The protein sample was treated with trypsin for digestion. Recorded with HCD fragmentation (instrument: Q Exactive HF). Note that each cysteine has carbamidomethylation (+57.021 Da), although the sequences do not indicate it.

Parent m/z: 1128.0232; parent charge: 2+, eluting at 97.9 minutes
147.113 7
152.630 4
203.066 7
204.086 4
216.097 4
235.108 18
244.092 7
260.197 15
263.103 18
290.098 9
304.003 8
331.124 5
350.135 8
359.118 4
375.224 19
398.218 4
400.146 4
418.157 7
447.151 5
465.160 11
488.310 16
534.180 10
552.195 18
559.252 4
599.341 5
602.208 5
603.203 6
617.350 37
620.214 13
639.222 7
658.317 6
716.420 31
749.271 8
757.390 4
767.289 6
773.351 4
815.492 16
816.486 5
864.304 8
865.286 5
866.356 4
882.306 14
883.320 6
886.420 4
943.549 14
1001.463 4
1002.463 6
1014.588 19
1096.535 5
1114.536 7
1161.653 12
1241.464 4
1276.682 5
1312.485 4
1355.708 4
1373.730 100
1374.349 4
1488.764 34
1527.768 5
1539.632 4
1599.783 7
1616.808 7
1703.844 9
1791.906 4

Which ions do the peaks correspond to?
y_12 (1373.730), y_5 (617.350), y_13 (1488.764), y_6 (716.420), y_9 (1014.588), y_3 (375.224), a_2 (235.108), b_5 (552.195), b_2 (263.103), y_4 (488.310), y_7 (815.492), y_2 (260.197), b_8 (882.306), y_8 (943.549), y_10 (1161.653), b_4 (465.160), b_5-H2O (534.180), int SDS (290.098), y_15 (1703.844), b_3 (350.135), b_8-H2O (864.304), b_7-H2O (749.271), b_6 (639.222), int DSSQ (418.157), y_14 (1616.808), y_14-NH3 (1599.783), int SD (203.066), int QD (244.092), y_1 (147.113), int PDFAQV (658.317), b_7 (767.289), y_11 (1276.682), int SQD (331.124), b_8-NH3 (865.286), y_5-H2O (599.341), b_4-H2O (447.151), int PDFAQ (559.252), b_14 (1539.632), b_11 (1241.464), int SQ (216.097), y_12-H2O (1355.708), b_12 (1312.485)

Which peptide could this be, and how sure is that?
DFSDSSQDPDFAQVVELDLK
ID confidence: 0.99
Could also be: none in contention

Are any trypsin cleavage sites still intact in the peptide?
No missed sites.

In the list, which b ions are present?
b2, b3, b4, b5, b6, b7, b8, b11, b12 and b14.

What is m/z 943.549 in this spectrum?
At m/z 943.549 the ion is y_8, which denotes the last 8 residues (QVVELDLK), charge 1+.